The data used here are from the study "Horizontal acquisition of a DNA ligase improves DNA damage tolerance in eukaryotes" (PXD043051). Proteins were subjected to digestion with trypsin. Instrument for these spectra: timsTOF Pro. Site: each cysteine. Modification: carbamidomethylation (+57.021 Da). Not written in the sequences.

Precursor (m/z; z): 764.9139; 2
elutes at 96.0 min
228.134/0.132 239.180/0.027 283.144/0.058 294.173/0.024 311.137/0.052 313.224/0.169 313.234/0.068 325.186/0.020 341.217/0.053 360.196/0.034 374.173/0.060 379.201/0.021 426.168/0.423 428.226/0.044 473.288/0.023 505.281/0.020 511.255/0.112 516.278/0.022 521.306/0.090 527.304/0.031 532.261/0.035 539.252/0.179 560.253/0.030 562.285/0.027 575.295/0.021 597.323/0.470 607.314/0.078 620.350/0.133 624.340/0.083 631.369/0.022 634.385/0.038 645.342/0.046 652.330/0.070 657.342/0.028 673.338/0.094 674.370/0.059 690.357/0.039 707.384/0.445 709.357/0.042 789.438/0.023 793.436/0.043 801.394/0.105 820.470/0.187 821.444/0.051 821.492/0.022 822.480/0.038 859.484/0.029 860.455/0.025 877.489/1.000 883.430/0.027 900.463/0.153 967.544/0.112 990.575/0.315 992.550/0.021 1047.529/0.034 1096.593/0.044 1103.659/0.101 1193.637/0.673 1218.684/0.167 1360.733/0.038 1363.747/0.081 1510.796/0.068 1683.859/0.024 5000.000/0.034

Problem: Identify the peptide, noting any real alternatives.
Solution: YFDLLGLSFLQGR
Match probability: 99%

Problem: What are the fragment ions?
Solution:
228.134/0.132 [unknown] 239.180/0.027 [unknown] 283.144/0.058 [a2] 294.173/0.024 [unknown] 311.137/0.052 [b2] 313.224/0.169 [unknown] 313.234/0.068 [unknown] 325.186/0.020 [unknown] 341.217/0.053 [unknown] 360.196/0.034 [y3] 374.173/0.060 [unknown] 379.201/0.021 [unknown] 426.168/0.423 [b3] 428.226/0.044 [unknown] 473.288/0.023 [y4] 505.281/0.020 [unknown] 511.255/0.112 [a4] 516.278/0.022 [unknown] 521.306/0.090 [unknown] 527.304/0.031 [unknown] 532.261/0.035 [unknown] 539.252/0.179 [b4] 560.253/0.030 [unknown] 562.285/0.027 [unknown] 575.295/0.021 [unknown] 597.323/0.470 [unknown] 607.314/0.078 [unknown] 620.350/0.133 [y5] 624.340/0.083 [a5] 631.369/0.022 [unknown] 634.385/0.038 [unknown] 645.342/0.046 [unknown] 652.330/0.070 [b5] 657.342/0.028 [unknown] 673.338/0.094 [unknown] 674.370/0.059 [y12-H2O 2+] 690.357/0.039 [y6-NH3] 707.384/0.445 [y6] 709.357/0.042 [b6] 789.438/0.023 [unknown] 793.436/0.043 [unknown] 801.394/0.105 [unknown] 820.470/0.187 [y7] 821.444/0.051 [unknown] 821.492/0.022 [unknown] 822.480/0.038 [unknown] 859.484/0.029 [y8-H2O] 860.455/0.025 [y8-NH3] 877.489/1.000 [y8] 883.430/0.027 [unknown] 900.463/0.153 [unknown] 967.544/0.112 [unknown] 990.575/0.315 [y9] 992.550/0.021 [unknown] 1047.529/0.034 [unknown] 1096.593/0.044 [unknown] 1103.659/0.101 [y10] 1193.637/0.673 [unknown] 1218.684/0.167 [y11] 1360.733/0.038 [unknown] 1363.747/0.081 [unknown] 1510.796/0.068 [unknown] 1683.859/0.024 [unknown] 5000.000/0.034 [unknown]